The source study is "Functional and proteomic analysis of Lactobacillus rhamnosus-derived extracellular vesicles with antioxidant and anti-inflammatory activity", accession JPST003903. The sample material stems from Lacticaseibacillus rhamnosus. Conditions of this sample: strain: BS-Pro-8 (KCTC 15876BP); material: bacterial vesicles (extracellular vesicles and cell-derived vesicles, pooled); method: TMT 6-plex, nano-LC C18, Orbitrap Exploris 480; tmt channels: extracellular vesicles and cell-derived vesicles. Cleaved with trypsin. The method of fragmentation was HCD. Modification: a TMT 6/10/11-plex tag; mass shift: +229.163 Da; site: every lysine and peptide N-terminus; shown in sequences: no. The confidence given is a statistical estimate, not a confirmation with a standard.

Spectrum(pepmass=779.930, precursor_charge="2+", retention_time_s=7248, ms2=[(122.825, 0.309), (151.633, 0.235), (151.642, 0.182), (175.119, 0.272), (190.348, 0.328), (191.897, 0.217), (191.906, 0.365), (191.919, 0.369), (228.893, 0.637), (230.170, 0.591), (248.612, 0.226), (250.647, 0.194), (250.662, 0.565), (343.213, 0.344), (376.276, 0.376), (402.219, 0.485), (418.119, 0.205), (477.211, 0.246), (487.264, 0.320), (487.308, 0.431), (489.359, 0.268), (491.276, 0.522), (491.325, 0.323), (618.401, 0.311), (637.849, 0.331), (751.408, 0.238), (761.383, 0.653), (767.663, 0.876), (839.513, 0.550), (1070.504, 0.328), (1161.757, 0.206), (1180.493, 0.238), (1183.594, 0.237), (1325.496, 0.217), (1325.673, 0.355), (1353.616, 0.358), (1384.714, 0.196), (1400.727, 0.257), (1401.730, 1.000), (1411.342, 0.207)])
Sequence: GDSFSFAELK, probability 0.90
Elemental formula: C66[13C]8H113N13[15N]2O21 | Matched intensity: 18% | Protein's organism: Lacticaseibacillus rhamnosus | Order not fixed by the main ion series: G1-D2, S3-A7
Fragment annotation:
y1 376.276
y2 489.359
y3 618.401
b2 402.219
b8 1070.504
b9 1183.594
intact tag 230.170